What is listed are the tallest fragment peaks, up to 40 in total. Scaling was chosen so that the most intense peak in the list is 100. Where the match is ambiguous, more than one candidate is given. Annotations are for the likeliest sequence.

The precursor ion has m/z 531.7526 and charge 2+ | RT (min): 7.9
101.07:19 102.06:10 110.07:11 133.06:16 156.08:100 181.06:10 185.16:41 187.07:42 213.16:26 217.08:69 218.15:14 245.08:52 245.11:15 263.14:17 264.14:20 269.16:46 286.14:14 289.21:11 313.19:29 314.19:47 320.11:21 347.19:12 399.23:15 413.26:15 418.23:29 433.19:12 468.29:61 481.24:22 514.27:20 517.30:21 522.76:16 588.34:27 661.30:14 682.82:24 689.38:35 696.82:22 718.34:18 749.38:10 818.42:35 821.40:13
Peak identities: 218.15 (y_2 +AK) | 347.19 (y_3 +E) | 418.23 (y_4 +A) | 517.30 (y_5 +V) | 588.34 (y_6 +A) | 689.38 (y_7 +T) | 818.42 (y_8 +E) | 245.08 (b_2 +DE) | 217.08 (a_2) | 102.06 (imm. E)
Proposed sequence: DEETAVAEAK, probability 99%
Modifications: none
Matched intensity: 29%
Backbone bonds with an ion: 7 of 9
Neutral mass: 1061.491 Da
Termini: one end was not made by the enzyme
Stretches of unproven order: D1-E2, A9-K10

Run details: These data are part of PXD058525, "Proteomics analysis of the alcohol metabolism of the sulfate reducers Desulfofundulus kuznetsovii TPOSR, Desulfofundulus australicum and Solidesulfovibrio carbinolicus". Sample conditions: organism: Desulfofundulus kuznetsovii; strain: TPOSR; material: cells; genotype: wild type; treatment: electron donor: lactate (control); dose: 20 mM; time: mid-exponential phase; setting: 55 °C. The digestion used trypsin. The instrument was Orbitrap Exploris 480, and the fragmentation method was HCD.